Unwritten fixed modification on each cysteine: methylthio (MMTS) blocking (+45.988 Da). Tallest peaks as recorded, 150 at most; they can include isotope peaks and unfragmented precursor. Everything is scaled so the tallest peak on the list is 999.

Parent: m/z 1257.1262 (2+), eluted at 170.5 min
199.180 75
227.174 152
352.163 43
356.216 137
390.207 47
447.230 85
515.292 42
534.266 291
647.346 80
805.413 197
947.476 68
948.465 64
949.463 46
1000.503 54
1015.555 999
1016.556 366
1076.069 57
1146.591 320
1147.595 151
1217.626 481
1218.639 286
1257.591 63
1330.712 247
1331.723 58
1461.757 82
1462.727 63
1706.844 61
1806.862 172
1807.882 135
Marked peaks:
199.180: a2
227.174: b2
352.163: internal FGF
356.216: b3
390.207: y3
447.230: y4
534.266: y5
647.346: y6
805.413: y8
1015.555: y10
1016.556: y10+i
1146.591: y11
1147.595: y11+i
1217.626: y12
1218.639: y12+i
1330.712: y13
1331.723: y13+i
1461.757: y14
1806.862: y17
Leading candidate: LIEFGFTDEMIAMPISALSGGWK
Confidence: 0.99
Not ruled out: -
Modified residues: none
Elemental formula: C116H177N25O33S2
Theoretical neutral mass: 2512.2382 Da
Precursor error: -0.1 ppm
Matched intensity: 87%
Cleavages seen: 13 of 22
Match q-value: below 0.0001
Order not fixed by the main ion series: F4-F6, T7-E9, P14-I15, S16-A17, G21-K23

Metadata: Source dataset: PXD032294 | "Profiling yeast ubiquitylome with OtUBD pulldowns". Sample origin: Saccharomyces cerevisiae. Experimental condition: material: whole cell lysate, affinity pulldown eluate; medium: YPD; time: mid-exponential phase. Cleaved with trypsin. Spectra were acquired on Q Exactive.